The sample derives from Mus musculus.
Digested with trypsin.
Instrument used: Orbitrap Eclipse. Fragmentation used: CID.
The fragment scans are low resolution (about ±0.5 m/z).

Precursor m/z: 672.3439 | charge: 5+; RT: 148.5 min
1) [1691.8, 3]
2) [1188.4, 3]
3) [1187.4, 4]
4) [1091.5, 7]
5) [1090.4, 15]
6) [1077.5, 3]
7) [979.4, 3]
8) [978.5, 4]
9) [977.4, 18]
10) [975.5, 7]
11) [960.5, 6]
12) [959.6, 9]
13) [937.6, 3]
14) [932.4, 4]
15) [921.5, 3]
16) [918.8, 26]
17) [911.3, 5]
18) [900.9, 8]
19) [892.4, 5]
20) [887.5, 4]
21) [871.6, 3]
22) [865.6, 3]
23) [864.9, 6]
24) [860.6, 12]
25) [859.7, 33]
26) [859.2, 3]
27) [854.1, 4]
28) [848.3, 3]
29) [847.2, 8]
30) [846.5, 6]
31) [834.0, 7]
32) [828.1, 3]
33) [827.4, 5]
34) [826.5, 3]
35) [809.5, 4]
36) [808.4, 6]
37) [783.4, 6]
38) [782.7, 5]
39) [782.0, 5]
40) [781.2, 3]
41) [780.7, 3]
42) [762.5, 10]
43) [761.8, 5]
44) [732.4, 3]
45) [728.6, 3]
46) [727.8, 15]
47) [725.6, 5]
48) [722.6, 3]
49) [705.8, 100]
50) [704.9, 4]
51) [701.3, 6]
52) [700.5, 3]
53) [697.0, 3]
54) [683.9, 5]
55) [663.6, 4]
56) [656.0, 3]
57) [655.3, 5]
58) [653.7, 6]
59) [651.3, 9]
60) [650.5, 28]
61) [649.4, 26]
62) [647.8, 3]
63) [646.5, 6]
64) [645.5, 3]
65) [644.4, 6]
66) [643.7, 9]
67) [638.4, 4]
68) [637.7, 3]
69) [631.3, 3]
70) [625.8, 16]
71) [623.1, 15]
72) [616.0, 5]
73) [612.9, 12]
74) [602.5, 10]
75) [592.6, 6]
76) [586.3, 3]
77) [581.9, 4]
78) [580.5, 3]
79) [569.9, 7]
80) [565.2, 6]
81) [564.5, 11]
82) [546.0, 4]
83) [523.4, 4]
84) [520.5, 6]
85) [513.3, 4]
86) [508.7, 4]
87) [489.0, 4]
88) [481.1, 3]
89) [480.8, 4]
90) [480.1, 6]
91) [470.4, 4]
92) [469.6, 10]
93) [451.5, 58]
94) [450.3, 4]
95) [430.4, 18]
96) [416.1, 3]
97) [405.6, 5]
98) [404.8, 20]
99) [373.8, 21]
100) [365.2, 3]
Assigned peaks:
373.8  b4++
404.8  y4++
430.4  b5++
451.5  y1
469.6  y5++
520.5  b2
564.5  y2
649.4  b3
705.8  y9++
826.5  y11++
859.7  b5
860.6  b5 M+1
918.8  b13++
937.6  y5
Potential peptides:
  [TMTpro]-SQEPLPDDDEEFELPEFVEPFLK[TMTpro], 0.99
Modified residues: a TMTpro tag on the N-terminus and a TMTpro tag on K23 | Formula: C142[13C]14H231N27[15N]4O50 | Error: -0.2 ppm | Intensity explained: 41% | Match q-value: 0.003 | Organism: Mus musculus | Precursor neutral mass: 3356.683 Da | Order taken from the database: S1-Q2, P6-F12, P15-V18, P20-F21